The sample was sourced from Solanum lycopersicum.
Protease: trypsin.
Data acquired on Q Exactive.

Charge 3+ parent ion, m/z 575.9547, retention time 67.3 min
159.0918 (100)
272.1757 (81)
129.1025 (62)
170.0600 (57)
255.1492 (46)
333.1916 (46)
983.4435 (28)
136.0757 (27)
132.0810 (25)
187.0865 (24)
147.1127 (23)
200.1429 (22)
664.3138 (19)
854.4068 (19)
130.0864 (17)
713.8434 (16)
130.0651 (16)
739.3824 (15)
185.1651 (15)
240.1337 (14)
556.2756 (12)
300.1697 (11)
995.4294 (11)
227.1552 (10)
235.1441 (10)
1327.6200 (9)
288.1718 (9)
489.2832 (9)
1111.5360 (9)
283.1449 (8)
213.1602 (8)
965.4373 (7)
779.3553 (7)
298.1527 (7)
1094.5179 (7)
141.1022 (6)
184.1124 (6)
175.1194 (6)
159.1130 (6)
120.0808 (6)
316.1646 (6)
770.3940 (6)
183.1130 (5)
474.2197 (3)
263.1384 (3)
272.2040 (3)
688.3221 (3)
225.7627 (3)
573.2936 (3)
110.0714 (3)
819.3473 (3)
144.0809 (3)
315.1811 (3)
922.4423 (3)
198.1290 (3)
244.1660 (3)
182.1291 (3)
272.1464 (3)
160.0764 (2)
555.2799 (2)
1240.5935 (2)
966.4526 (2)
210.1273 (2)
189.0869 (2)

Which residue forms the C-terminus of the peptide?
The residue is lysine (K).

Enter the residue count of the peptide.
Number of residues: 14.

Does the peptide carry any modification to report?
No, there is none to report.

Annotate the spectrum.
y1 (147.1127), y2 (333.1916), y4 (489.2832), y6 (739.3824), y7 (854.4068), y8 (983.4435), y9 (1111.5360), y9++ (556.2756), y10 (1240.5935), y11 (1327.6200), y11++ (664.3138), y12++ (713.8434), y13++ (770.3940), b2 (300.1697), y1-H2O (129.1025), y1-NH3 (130.0864), y2-H2O (315.1811), y2-NH3 (316.1646), y8-H2O (965.4373), y9-NH3 (1094.5179), b12-H2O++ (688.3221), a2 (272.1757), internal IV-CO (185.1651), internal IV (213.1602), internal SEKE (474.2197), imm. Y (136.0757), imm. W (159.0918)

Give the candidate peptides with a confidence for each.
WIVSEKEDYSGVWK (99%)

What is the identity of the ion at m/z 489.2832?
m/z 489.2832 = y4; the last 4 residues (GVWK), charge 1+.

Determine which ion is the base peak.
That's imm. W at m/z 159.0918, in other words the immonium ion of tryptophan.